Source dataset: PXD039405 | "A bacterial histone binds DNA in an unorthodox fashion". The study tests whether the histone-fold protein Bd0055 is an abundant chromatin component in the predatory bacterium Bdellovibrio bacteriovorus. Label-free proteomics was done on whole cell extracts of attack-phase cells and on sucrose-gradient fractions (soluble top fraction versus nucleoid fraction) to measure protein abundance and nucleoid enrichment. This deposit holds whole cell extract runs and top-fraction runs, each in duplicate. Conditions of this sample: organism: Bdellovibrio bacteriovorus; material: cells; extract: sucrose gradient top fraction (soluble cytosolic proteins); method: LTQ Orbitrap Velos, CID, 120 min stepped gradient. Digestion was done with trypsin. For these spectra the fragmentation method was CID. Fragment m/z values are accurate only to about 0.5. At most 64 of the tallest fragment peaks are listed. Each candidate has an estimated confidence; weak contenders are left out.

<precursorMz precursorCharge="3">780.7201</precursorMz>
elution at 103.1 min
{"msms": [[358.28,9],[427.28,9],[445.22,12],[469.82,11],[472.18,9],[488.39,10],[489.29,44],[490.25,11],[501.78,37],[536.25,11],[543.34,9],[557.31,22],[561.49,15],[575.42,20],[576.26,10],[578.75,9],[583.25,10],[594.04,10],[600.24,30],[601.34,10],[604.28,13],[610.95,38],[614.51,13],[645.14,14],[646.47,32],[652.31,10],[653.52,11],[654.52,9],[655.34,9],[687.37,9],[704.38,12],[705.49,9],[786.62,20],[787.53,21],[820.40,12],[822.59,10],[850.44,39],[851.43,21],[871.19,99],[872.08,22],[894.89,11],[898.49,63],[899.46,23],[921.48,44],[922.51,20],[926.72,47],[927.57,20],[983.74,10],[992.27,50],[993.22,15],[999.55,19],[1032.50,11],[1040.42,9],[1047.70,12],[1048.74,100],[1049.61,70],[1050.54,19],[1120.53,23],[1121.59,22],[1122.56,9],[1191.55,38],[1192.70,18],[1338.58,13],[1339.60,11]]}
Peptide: PM(ox)INQPAPHFAAQAVFDGGEVK
Certainty: 0.99
Alternatives: none found
Protein's organism: Bdellovibrio bacteriovorus
Order not shown by the fragments: P1-M2, A7-H9, V15-F16, G18-K22
Fragment matches:
y5	489.29
y6	604.28
y8	850.44
y9	921.48
y11	1120.53
y12	1191.55
y13	1338.58
y16^2	822.59
y17^2	871.19
y19^2	992.27
y20^2	1048.74
b3	358.28
b4	472.18
b5	600.24
b9^2	501.78
b10^2	575.42
b11^2	610.95
b12^2	646.47
b17^2	926.72
y10-NH3	1032.50
b5-NH3	583.25
y5 isotope	490.25
b5 isotope	601.34
y8 isotope	851.43
y9 isotope	922.51
y12 isotope	1192.70
y13 isotope	1339.60